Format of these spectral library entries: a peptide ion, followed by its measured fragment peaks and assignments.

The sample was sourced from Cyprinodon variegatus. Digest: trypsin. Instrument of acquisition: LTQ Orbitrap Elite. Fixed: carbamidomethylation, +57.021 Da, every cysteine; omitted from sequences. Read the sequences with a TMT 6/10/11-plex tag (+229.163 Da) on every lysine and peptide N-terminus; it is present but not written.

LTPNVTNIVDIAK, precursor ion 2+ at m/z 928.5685
110.071 [31]
120.081 [44]
173.149 [51]
175.119 [65]
186.153 [68]
188.160 [32]
199.108 [31]
212.103 [137]
229.166 [43]
230.170 [933] (cleaved tag)
248.182 [40]
251.248 [627]
255.249 [999]
255.261 [617]
257.255 [294]
257.268 [303]
261.269 [225]
283.177 [23]
311.172 [88] (internal-PNV)
315.259 [295] (a1)
329.183 [39] (internal-TNI)
343.254 [490] (b1)
347.102 [29]
372.280 [41]
376.276 [144] (y1)
394.209 [27]
400.276 [83]
400.312 [38]
412.220 [44] (internal-TPNV)
416.307 [83] (a2)
429.087 [43]
444.302 [234] (b2)
447.313 [150] (y2)
456.338 [52]
485.250 [31]
508.251 [35]
509.235 [23]
513.290 [55]
526.260 [37] (internal-PNVTN)
560.397 [195] (y3)
569.421 [25]
639.347 [50] (internal-PNVTNI)
655.399 [115] (b4)
675.423 [107] (y4)
726.471 [58] (a5)
754.467 [76] (b5)
774.491 [101] (y5)
853.438 [31]
855.511 [48] (b6)
887.578 [50] (y6)
915.518 [63]
942.463 [41]
952.534 [25] (b7-NH3)
969.555 [113] (b7)
1082.636 [42] (b8)
1102.660 [63] (y8)
1288.548 [39]
1296.742 [51] (b10)
1338.205 [27]
1401.628 [29]
1412.816 [42]
1514.712 [44]
1701.842 [77]
1752.856 [25]
Probability correct: 99%

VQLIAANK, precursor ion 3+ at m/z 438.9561
110.071 [64]
141.102 [115]
143.081 [47] (internal-AA)
157.125 [41]
160.116 [46]
169.097 [47]
175.119 [42]
208.486 [43]
229.151 [72]
230.170 [412] (cleaved tag)
234.456 [42]
251.248 [275]
253.241 [201]
255.248 [209]
255.261 [156]
257.255 [224]
259.262 [136]
259.274 [153]
274.197 [40]
293.700 [177]
301.243 [54] (a1)
329.238 [284] (b1)
346.265 [82]
361.211 [73]
365.978 [42]
368.039 [41]
376.275 [191] (y1)
422.752 [44]
429.089 [81]
429.300 [54] (a2)
457.297 [999] (b2)
473.293 [47] (y2-NH3)
490.319 [294] (y2)
502.289 [53]
518.488 [68]
523.017 [53]
542.385 [180] (a3)
543.325 [93]
561.358 [226] (y3)
570.380 [545] (b3)
570.741 [50]
577.700 [46]
592.401 [51]
593.462 [48]
632.394 [174] (y4)
638.199 [53]
655.289 [47]
683.466 [84] (b4)
723.344 [52]
754.506 [50] (b5)
757.237 [55]
762.559 [59]
764.515 [53]
826.524 [57]
829.236 [50]
858.168 [58]
927.048 [68]
1002.020 [60]
1019.869 [75]
1149.902 [60]
1215.152 [89]
1221.393 [68]
1224.145 [83]
1275.077 [72]
Probability correct: 99%

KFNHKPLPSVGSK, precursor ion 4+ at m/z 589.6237
110.070 [63] (Imm-H)
120.081 [55] (Imm-F)
173.149 [69]
209.661 [58]
230.170 [473] (cleaved tag)
248.181 [122]
251.248 [419]
253.241 [517]
255.249 [689]
255.261 [340]
257.255 [408]
257.268 [247]
261.269 [192]
347.360 [54]
376.276 [56] (y1)
424.773 [88] (b3++)
438.956 [100]
443.775 [60]
444.435 [59]
445.645 [285]
445.764 [261]
445.955 [999]
448.289 [135] (b5+++)
473.670 [52]
481.311 [69]
485.303 [56]
493.303 [125] (b4++)
520.328 [272] (y3)
546.829 [58]
574.024 [67]
594.872 [76]
596.026 [64]
619.397 [68] (y4)
677.432 [52] (y9-NH3++)
706.426 [201] (y5)
720.453 [53] (b6++)
729.566 [55]
734.449 [52]
768.433 [58]
803.477 [145] (y6)
808.282 [87]
828.416 [59]
842.993 [57]
851.017 [59]
857.167 [199]
890.041 [55]
957.313 [58]
957.599 [186]
1002.623 [108]
1013.619 [80] (y8)
1048.351 [59]
1176.102 [71]
1192.287 [69]
1198.062 [64]
1201.604 [86]
1277.530 [91]
1408.537 [65]
1417.776 [110]
1453.951 [59]
1524.993 [299] (a7)
1552.981 [192] (b7)
1725.407 [85]
1878.786 [105]
1884.880 [136]
Probability correct: 99%